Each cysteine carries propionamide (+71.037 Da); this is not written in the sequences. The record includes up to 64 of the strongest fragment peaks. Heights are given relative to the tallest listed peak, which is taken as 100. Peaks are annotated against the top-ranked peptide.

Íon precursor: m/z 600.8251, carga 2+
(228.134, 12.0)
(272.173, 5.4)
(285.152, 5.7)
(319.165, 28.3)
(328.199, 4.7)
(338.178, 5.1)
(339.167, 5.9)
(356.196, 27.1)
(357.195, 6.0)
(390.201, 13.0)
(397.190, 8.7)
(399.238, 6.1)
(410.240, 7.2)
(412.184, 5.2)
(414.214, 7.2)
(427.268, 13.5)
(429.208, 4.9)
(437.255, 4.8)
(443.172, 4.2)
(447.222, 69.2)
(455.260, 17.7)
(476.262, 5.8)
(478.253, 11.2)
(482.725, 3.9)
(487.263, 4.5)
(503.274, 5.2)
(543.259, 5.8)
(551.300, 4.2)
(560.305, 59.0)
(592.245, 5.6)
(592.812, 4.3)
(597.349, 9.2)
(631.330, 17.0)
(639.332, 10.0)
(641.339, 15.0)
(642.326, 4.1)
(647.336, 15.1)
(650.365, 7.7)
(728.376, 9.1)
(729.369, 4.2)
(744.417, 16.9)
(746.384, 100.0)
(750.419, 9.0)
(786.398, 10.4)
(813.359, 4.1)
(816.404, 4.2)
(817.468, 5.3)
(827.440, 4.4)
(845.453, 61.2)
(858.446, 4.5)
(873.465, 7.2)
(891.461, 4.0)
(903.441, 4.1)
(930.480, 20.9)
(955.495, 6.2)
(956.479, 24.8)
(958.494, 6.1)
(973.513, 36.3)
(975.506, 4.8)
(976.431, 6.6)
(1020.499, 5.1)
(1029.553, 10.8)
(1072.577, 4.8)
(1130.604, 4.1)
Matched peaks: b3 (228.134); y3 (319.165); a4 (328.199); b4-H2O (338.178); b4-NH3 (339.167); b4 (356.196); int. WLG (357.195); y4 (390.201); int. VWL (399.238); int. QVW (414.214); a5 (427.268); b5-H2O (437.255); y5 (447.222); b5 (455.260); y9++ (487.263); y6 (560.305); b6 (641.339); y7-NH3 (729.369); y7 (746.384); y8 (845.453); y9-NH3 (956.479); y9 (973.513); y10 (1072.577)
Top candidate: AGVQVWLGAN[Deamidated]GK 0.95
Modifications: deamidation on N10; Chemical formula: C54H85N15O16; Calculated monoisotopic mass: 1199.6299 Da; Error: +4.8 ppm; Share of listed intensity explained: 64%; Bonds covered: 8 of 11; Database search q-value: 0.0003; Source protein: IgGFc-binding protein (FCGBP, Q9Y6R7); Position in protein: 5344-5355; Observed mass: 1199.636 Da

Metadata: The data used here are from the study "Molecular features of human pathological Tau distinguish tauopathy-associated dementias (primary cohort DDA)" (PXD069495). This one is from Homo sapiens. The sample: material: cerebral cortex; clinical group: Alzheimer disease; extract: sarkosyl-insoluble fraction. Digested with trypsin. Spectra from timsTOF Pro.